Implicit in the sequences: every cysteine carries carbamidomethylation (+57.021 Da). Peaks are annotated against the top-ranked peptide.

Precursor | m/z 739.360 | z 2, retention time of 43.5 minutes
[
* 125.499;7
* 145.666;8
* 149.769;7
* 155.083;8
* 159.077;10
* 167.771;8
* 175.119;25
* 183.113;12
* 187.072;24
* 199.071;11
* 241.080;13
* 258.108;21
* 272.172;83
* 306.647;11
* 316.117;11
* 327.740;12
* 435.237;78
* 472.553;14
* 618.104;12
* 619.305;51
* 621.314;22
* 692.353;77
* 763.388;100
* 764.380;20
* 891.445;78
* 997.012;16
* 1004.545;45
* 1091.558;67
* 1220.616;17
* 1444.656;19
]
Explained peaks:
y1 +R 175.119
y2 +P 272.172
y3 +Y 435.237
y4 +W 621.314
y5 +A 692.353
y6 +A 763.388
y7 +Q 891.445
y9 +SL 1091.558
y10 +E 1220.616
b2 +AD 187.072
b3 +A 258.108
a2 159.077
Plausible peptides:
  ADAESLQAAWYPR | 99%
Chemical formula: C66H96N18O21 | Monoisotopic mass: 1476.6997 Da | Backbone bonds with an ion: 10 of 12 | Observed mass: 1476.705 Da

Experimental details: This sample is of Homo sapiens origin. Fragmentation = HCD.